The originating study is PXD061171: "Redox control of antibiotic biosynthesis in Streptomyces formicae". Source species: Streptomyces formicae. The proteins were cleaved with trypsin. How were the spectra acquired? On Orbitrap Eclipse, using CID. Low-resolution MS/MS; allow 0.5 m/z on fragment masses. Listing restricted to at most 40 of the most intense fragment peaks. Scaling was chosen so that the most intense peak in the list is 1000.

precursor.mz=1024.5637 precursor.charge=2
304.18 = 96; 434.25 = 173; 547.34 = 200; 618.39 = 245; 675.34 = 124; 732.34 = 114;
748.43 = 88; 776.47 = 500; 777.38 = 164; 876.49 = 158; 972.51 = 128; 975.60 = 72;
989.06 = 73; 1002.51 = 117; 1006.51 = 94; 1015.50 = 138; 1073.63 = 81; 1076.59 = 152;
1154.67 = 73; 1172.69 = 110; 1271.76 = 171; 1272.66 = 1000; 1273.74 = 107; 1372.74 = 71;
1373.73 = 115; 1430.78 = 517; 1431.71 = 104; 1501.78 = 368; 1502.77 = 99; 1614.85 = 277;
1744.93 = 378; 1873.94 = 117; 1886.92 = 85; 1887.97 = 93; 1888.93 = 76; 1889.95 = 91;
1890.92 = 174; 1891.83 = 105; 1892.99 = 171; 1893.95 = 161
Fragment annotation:
- 304.18: y2
- 777.38: y7
- 876.49: y8
- 975.60: y9
- 1076.59: y10
- 1272.66: y12
- 1373.73: y13
- 1430.78: y14
- 1501.78: y15
- 1614.85: y16
- 434.25: b1
- 547.34: b2
- 618.39: b3
- 675.34: b4
- 776.47: b5
- 972.51: b7
- 1073.63: b8
- 1172.69: b9
- 1271.76: b10
- 1372.74: b11
- 1744.93: b15
- 1873.94: b16
- 1154.67: b9-H2O
- 748.43: a5
- 1015.50: precursor-H2O 2+
- 1273.74: y12 13C
- 1431.71: y14 13C
- 1502.77: y15 13C
Rank 1: (+304.21)-ELAGTPVTVVTASVDER
Conf.: 0.99
Competing matches: none close
Modifications: a TMTpro tag on the N-terminus | Molecular formula: C82[13C]7H151N21[15N]2O31 | Monoisotopic mass: 2047.1122 Da | Mass error: +0.3 ppm | Matched intensity: 81% | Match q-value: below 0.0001 | Source protein: Uracil phosphoribosyltransferase (upp, A0ABY3WU00) | Position in protein: 172-188 | Neutral mass: 2047.113 Da